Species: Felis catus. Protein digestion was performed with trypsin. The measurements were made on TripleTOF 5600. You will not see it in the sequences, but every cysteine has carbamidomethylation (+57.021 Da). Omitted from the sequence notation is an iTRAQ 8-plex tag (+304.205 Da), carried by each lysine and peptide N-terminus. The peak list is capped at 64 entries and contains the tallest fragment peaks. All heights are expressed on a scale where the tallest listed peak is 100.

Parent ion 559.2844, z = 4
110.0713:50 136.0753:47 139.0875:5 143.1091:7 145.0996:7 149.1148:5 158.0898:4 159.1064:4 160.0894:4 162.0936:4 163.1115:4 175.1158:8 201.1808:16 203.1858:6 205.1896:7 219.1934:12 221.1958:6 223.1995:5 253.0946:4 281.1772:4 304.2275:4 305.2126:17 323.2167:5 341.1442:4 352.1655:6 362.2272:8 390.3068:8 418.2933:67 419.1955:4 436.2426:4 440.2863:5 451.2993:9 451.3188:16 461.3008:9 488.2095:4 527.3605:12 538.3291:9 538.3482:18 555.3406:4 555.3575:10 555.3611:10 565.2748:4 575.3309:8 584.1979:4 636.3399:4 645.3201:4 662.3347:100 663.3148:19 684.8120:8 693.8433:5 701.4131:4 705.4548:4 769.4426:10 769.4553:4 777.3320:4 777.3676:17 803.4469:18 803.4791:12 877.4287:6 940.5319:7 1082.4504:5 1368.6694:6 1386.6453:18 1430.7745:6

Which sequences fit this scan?
GVNLDHTDDDFYSK 0.99

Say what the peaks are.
{"110.0713": "imm H", "136.0753": "imm Y", "305.2126": "cleaved tag", "362.2272": "b1", "451.3188": "y1", "461.3008": "b2", "538.3482": "y2", "684.8120": "b10-H2O++", "701.4131": "y3", "803.4469": "b5", "940.5319": "b6", "1386.6453": "b10"}

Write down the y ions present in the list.
y1, y2 and y3.

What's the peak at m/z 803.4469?
What appears at m/z 803.4469 is b5, namely the first 5 residues (GVNLD), charge 1+.

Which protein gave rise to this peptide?
G protein-coupled receptor kinase (GRK5, A0ABI7WWM1), residues 538 to 551.

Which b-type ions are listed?
b1, b2, b5, b6 and b10.